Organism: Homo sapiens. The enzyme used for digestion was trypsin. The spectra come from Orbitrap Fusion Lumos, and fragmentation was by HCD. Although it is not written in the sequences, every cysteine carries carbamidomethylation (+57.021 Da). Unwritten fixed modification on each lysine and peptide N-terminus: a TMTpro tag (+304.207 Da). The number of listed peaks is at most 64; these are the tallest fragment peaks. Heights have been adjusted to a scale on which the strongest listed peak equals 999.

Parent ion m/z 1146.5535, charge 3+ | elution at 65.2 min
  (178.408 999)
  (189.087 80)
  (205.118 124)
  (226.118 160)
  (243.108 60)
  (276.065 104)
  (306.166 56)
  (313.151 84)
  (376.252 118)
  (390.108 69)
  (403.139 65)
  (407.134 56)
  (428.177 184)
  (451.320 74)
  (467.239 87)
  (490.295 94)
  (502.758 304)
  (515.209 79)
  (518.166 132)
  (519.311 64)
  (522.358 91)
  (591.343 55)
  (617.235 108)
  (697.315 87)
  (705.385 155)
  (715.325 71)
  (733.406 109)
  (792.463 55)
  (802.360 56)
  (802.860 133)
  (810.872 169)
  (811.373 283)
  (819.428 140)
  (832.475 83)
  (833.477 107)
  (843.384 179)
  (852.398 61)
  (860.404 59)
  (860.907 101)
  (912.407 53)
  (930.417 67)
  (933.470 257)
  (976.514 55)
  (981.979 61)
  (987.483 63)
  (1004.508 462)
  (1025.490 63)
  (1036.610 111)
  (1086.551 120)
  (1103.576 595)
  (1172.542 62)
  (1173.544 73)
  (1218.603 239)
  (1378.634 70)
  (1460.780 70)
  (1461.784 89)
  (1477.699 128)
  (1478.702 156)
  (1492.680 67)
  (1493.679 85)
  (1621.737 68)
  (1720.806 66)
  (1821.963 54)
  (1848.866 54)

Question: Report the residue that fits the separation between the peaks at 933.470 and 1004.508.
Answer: With a residue mass of 71.037, alanine (A) matches the gap of 71.038.

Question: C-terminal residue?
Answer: V (valine).

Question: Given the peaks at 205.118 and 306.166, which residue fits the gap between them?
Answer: Gap: 101.048 | Match: threonine (T) | Residue mass: 101.048

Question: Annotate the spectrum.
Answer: 205.12 y2; 306.17 y3; 313.15 int PQS; 376.25 b1; 390.11 int DCN; 403.14 int CNQ; 428.18 int PQSD; 490.30 b2; 515.21 int PQSDS; 518.17 int DCNQ; 591.34 b3; 705.39 b4; 819.43 b5; 933.47 b6; 976.51 a7; 987.48 b7-17; 1004.51 b7; 1086.55 b8-17; 1103.58 b8; 1218.60 b9; 1378.63 b10; 1477.70 y14; 1478.70 y14 M+1; 1492.68 b11; 1493.68 b11 M+1

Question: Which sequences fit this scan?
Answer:
#1 ANTNNNAVDCNQVQLPQSDSSLQSLETSV [99%]